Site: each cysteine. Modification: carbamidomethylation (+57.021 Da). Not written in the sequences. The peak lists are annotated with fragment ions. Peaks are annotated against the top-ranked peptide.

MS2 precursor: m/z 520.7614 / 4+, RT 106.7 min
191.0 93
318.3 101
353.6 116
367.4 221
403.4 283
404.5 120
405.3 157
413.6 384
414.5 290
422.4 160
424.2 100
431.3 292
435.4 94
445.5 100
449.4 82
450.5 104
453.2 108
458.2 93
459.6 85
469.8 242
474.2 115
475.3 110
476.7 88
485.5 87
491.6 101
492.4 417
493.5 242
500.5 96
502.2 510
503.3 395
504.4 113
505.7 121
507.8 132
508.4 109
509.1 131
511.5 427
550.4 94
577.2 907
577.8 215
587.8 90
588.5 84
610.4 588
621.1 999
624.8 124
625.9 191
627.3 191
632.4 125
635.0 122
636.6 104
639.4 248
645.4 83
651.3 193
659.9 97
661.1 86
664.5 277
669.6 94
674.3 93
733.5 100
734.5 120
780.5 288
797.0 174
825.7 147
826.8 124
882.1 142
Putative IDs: none found
Observed mass: 2079.016 Da

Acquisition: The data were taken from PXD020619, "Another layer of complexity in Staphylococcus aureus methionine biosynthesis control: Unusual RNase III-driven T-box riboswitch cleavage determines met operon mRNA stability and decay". The sample was sourced from Staphylococcus aureus subsp. aureus str. Newman. Proteins were digested with trypsin. Spectra were acquired by CID fragmentation. Fragments were measured at unit resolution, so match them within 0.5 m/z.